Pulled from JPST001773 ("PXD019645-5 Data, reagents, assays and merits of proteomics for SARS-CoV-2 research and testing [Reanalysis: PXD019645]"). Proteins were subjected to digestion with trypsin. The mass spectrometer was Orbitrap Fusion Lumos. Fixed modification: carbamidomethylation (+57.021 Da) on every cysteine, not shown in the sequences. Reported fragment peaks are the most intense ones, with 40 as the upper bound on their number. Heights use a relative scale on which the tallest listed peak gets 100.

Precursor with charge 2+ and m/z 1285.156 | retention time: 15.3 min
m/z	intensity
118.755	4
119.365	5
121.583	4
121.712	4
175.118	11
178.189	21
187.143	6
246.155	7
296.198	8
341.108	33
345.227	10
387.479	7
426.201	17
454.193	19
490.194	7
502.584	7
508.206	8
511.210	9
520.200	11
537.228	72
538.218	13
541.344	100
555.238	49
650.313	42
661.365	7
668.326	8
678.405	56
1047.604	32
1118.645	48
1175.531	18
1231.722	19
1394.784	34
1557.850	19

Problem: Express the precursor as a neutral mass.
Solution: By the relation M = (m/z − 1.00728) × 2, M is 2568.297 Da.

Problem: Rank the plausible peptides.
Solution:
  (-17.03)-QDNLTIDTQYYLAQQIHPVVAR, probability 0.99

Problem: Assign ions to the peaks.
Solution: 541.344 -> y5+, 537.228 -> b5-H2O+, 678.405 -> y6+, 555.238 -> b5+, 1118.645 -> y10+, 650.313 -> b6-H2O+, 1394.784 -> y12+, 341.108 -> b3+, 1047.604 -> y9+, 454.193 -> b4+, 1231.722 -> y11+, 1557.850 -> y13+, 1175.531 -> b10+, 538.218 -> b5-NH3+, 175.118 -> y1+, 345.227 -> y3+, 296.198 -> internal PVV, 508.206 -> internal DTQY, 668.326 -> b6+, 246.155 -> y2+

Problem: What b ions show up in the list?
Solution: b3, b4, b5, b6 and b10.

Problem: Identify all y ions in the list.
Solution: y1, y2, y3, y5, y6, y9, y10, y11, y12 and y13.

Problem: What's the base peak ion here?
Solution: It is y5+ at m/z 541.344: the last 5 residues (PVVAR), charge 1+.